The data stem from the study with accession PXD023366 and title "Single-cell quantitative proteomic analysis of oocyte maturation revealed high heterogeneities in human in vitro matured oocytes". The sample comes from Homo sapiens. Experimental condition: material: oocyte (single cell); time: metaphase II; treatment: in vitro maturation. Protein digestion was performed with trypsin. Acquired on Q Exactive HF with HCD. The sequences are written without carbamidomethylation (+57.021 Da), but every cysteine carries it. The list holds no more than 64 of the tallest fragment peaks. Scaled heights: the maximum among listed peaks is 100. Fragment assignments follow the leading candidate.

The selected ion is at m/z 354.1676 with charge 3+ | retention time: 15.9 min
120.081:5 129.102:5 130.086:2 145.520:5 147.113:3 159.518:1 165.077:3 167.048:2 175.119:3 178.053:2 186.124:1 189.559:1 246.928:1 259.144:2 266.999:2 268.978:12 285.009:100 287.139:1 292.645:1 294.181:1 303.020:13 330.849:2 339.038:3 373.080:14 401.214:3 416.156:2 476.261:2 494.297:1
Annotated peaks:
- 175.119: y1
- 401.214: y3
- 416.156: b3
- 287.139: y2-17
Sequence: DYHLMPER
ID confidence: fairly high
Molecular formula: C46H69N13O14S; Calculated mass: 1059.4808 Da; Intensity explained: 5%; Bonds covered: 3 of 7; Observed mass: 1059.481 Da; Residues the ladder does not order: D1-H3, L4-M5, P6-E7